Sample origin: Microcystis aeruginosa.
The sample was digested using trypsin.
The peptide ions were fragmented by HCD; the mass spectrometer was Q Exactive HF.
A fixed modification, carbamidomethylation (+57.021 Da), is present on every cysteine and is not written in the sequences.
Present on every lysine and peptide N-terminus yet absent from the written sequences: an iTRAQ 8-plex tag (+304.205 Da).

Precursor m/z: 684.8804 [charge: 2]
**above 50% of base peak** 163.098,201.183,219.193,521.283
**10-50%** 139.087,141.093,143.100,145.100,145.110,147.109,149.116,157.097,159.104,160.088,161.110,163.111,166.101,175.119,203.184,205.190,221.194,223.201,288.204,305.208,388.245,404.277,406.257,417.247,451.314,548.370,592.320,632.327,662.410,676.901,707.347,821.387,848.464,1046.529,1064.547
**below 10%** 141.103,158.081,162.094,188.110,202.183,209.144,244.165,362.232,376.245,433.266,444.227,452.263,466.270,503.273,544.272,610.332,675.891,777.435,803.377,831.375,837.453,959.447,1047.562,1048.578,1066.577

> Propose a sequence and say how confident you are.
TDAN[+0.9840]GGPK (prob. 0.99)

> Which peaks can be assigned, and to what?
intact tag (305.208), b1 (406.257), y1 (451.314), b2-H2O (503.273), b2 (521.283), y2 (548.370), b3 (592.320), y4 (662.410), b4 (707.347), y5 (777.435), b6-H2O (803.377), b6 (821.387), y6 (848.464)

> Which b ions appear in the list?
b1, b2, b3, b4 and b6.

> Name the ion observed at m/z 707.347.
m/z 707.347 represents b4, namely the first 4 residues (TDAN), charge 1+.

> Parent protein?
Isovaleryl-CoA dehydrogenase (MAE_22970, B0JGB4), residues 174 to 181.